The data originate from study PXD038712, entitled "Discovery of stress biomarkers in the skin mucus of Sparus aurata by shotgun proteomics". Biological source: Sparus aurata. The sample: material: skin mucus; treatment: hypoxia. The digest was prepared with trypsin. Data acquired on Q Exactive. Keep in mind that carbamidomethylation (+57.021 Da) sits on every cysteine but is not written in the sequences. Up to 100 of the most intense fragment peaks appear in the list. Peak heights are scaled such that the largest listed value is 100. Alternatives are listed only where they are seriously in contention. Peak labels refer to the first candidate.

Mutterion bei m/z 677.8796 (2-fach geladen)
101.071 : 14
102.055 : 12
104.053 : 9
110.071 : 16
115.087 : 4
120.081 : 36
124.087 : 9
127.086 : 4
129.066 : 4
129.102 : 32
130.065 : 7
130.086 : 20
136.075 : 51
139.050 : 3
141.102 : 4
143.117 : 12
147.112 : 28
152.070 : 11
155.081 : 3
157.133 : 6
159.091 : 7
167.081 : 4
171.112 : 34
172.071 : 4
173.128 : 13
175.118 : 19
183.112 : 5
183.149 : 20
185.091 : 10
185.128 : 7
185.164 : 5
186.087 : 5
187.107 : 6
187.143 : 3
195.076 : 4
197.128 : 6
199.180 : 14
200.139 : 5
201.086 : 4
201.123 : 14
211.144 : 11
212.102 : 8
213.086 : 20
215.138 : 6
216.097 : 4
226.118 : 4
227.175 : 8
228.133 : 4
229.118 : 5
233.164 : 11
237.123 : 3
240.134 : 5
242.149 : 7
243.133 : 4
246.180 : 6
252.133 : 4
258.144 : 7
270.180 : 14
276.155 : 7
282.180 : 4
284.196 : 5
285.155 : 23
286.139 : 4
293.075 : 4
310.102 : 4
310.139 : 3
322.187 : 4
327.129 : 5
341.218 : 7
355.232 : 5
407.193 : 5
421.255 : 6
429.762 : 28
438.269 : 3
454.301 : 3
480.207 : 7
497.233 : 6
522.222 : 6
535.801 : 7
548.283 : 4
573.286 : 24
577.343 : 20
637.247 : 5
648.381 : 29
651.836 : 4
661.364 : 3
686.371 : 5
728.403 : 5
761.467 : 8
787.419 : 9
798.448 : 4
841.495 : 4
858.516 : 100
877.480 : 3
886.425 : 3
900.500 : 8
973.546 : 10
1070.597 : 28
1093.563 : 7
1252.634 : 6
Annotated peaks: 175.118 y1, 322.187 y2, 421.255 y3, 577.343 y5, 648.381 y6, 761.467 y7, 858.516 y8, 429.762 y8++, 973.546 y9, 1070.597 y10, 535.801 y10++, 171.112 b2, 285.155 b3, 497.233 b5, 841.495 y8-NH3, 480.207 b5-NH3, 143.117 a2, 228.133 AGV internal, 242.149 IAG internal, 282.180 PIA internal, 310.139 PDP internal, 327.129 NPD internal, 438.269 PIAGV internal, 120.081 Imm-F
What it could be: {"LGNPDPIAGVVFR": "firm, 99%"}
Modified residues: none; Calculated mass: 1353.7405 Da; Intensity explained: 39%; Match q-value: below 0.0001; From protein: Myoferlin (MYOF, A0A671Y8U1); Observed mass: 1353.745 Da
Likely interfering peptide: AVVALLTIPEAEK (2+, m/z 677.40): 147.112 y1, 270.180 b3, 276.155 y2, 341.218 b4, 454.301 b5, 573.286 y5, 686.371 y6, 787.419 y7, 900.500 y8